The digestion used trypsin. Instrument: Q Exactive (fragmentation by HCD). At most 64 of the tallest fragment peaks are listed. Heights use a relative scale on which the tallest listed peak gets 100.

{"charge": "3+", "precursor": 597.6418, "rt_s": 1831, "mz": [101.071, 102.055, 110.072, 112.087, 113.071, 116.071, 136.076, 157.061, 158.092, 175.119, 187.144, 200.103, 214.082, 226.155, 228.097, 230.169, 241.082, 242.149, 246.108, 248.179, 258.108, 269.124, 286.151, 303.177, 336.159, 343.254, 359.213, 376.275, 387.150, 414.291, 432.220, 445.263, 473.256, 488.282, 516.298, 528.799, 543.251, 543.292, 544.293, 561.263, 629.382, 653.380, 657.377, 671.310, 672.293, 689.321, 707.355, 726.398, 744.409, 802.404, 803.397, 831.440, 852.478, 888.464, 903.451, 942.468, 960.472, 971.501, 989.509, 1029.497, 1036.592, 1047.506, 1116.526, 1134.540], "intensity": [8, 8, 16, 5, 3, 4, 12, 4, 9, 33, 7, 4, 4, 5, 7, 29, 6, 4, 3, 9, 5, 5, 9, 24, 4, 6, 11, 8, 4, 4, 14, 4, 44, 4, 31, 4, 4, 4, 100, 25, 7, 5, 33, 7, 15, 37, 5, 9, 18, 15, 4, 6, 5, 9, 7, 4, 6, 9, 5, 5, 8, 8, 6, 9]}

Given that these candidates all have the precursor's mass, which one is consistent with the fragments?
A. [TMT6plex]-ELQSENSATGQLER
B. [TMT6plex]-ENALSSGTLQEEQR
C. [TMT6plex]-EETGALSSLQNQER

The answer is B, [TMT6plex]-ENALSSGTLQEEQR. The matched b and y ions number 2 for A, 18 for B and 3 for C.

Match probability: 99%
Peak labels: 101.071: imm(Q) | 102.055: imm(E) | 112.087: imm(R-17) | 158.092: y1-17 | 175.119: y1 | 228.097: int. SGT-18 | 230.169: cleaved tag | 242.149: int. LQ | 246.108: int. SGT | 258.108: int. QE | 286.151: y2-17 | 303.177: y2 | 336.159: y5-18^2 | 359.213: b1 | 387.150: int. QEE | 432.220: y3 | 445.263: a2 | 473.256: b2 | 516.298: a3 | 543.251: y4-18 | 544.293: b3 | 561.263: y4 | 629.382: a4 | 657.377: b4 | 671.310: y5-18 | 672.293: y5-17 | 689.321: y5 | 726.398: b5-18 | 744.409: b5 | 802.404: y6 | 831.440: b6 | 888.464: b7 | 903.451: y7 | 942.468: y8-18 | 960.472: y8 | 971.501: b8-18 | 989.509: b8 | 1029.497: y9-18 | 1047.506: y9 | 1116.526: y10-18 | 1134.540: y10